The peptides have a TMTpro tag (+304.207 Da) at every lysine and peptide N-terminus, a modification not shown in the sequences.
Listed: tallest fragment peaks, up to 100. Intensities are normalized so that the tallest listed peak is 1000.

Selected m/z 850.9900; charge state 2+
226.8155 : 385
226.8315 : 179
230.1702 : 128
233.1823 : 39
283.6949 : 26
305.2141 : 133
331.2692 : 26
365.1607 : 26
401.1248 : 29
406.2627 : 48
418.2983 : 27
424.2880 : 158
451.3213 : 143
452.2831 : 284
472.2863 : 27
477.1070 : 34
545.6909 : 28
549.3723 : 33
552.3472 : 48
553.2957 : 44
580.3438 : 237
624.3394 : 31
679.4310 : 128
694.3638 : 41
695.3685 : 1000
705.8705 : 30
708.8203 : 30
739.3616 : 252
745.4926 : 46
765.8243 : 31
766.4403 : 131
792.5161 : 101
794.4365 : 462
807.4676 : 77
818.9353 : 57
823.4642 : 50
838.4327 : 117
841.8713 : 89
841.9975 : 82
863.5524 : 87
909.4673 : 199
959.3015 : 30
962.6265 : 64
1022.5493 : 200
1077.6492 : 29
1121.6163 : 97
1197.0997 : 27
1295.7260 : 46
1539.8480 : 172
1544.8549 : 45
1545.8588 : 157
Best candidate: TSMDVAIVEK
Chance of being right: 99%
Theoretical neutral mass: 1699.9676 Da
Intensity explained: 28%
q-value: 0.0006
Precursor neutral mass: 1699.965 Da
Ions assigned: 305.2141 intact tag | 406.2627 b1 | 451.3213 y1 | 624.3394 b3 | 679.4310 y3 | 739.3616 b4 | 792.5161 y4 | 838.4327 b5 | 863.5524 y5 | 909.4673 b6 | 962.6265 y6 | 1022.5493 b7 | 1077.6492 y7 | 1121.6163 b8 | 1295.7260 y9

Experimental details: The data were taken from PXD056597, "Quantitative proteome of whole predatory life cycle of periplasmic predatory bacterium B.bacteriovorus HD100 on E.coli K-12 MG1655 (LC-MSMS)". The analysed material came from Bdellovibrio bacteriovorus HD100. Sample details: strain: HD100 and K-12 MG1655; material: cell pellet; genotype: wild type; medium: Ca/HEPES buffer. The protease here was trypsin. Instrument | Orbitrap Fusion Lumos.